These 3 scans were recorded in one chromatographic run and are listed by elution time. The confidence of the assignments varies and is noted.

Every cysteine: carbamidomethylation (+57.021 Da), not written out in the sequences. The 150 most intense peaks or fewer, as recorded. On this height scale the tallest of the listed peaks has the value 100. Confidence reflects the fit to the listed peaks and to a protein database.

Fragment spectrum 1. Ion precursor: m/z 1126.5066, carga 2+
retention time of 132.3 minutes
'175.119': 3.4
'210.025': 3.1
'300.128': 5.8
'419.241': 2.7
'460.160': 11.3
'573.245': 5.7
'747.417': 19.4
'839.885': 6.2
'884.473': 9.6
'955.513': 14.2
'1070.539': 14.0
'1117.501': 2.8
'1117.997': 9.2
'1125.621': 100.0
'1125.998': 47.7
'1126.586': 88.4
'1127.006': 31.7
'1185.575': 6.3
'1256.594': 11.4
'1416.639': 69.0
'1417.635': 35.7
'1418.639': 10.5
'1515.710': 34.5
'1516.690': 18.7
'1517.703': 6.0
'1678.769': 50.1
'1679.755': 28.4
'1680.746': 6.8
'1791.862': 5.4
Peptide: GNQCIYVCADDAHGSAIMLR at M+1
Conf.: almost certain
Ions assigned: {"175.12": "y1", "300.13": "b3", "419.24": "y3", "460.16": "b4", "573.25": "b5", "747.42": "y7", "839.89": "y15 2+", "884.47": "y8", "955.51": "y9", "1070.54": "y10", "1117.50": "p-NH3 2+", "1118.00": "p-NH3 2+ 13C", "1126.00": "p 2+", "1185.58": "y11", "1256.59": "y12", "1416.64": "y13", "1417.64": "y13 13C", "1418.64": "y13 13C2", "1515.71": "y14", "1678.77": "y15", "1791.86": "y16"}

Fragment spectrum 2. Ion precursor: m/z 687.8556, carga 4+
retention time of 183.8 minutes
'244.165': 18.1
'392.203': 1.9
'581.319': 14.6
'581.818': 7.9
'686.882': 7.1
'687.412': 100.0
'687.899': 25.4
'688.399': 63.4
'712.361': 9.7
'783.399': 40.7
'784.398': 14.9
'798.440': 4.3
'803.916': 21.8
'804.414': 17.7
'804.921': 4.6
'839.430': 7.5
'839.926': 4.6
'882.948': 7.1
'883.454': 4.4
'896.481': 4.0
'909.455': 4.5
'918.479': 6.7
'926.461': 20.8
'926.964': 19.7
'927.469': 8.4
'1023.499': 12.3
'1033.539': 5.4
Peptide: TRPLDEAISSAGGVRFEGLDEGLMVK at M+1
Conf.: about even
Ions assigned: {"392.20": "b7 2+", "712.36": "b6", "783.40": "b7", "784.40": "b7 13C", "803.92": "y15 2+", "804.41": "y15 2+ 13C", "804.92": "y15 2+ 13C2", "839.43": "y16 2+", "839.93": "y16 2+ 13C", "882.95": "y17 2+", "883.45": "y17 2+ 13C", "896.48": "b8", "926.46": "y18 2+", "926.96": "y18 2+ 13C", "927.47": "y18 2+ 13C2"}

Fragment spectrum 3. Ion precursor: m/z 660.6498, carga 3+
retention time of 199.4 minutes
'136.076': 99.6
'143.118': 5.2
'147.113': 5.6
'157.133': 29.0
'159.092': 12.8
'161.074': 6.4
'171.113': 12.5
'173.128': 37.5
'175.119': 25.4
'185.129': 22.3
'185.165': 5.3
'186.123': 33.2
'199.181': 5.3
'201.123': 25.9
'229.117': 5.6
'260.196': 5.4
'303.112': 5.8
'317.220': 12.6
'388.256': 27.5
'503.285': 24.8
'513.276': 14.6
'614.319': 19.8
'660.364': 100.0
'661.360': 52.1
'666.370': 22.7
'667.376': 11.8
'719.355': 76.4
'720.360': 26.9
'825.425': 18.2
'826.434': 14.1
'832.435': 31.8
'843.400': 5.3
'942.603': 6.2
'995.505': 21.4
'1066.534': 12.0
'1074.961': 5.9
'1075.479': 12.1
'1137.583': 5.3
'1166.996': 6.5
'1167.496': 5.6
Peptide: GMNASPEGVAAYLSEN(deam)AGKL
Conf.: almost certain
Ions assigned: {"136.08": "imm Y", "143.12": "internal VA-CO", "161.07": "a2", "171.11": "internal VA", "173.13": "internal LS-CO", "186.12": "internal GK", "201.12": "internal LS", "260.20": "y2", "303.11": "b3", "317.22": "y3", "388.26": "y4", "503.29": "y5", "614.32": "y6-H2O", "719.36": "y7", "720.36": "y7 13C", "832.44": "y8", "995.51": "y9", "1066.53": "y10", "1137.58": "y11"}

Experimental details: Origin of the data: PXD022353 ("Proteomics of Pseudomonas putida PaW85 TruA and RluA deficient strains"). The sample comes from Pseudomonas putida KT2440. Sample conditions: strain: PaW85 (KT2440 isogenic); material: whole cells; genotype: truA deletion; medium: M9 glucose + casamino acids; time: mid-log phase. The proteins underwent trypsin digestion. The instrument was LTQ Orbitrap XL.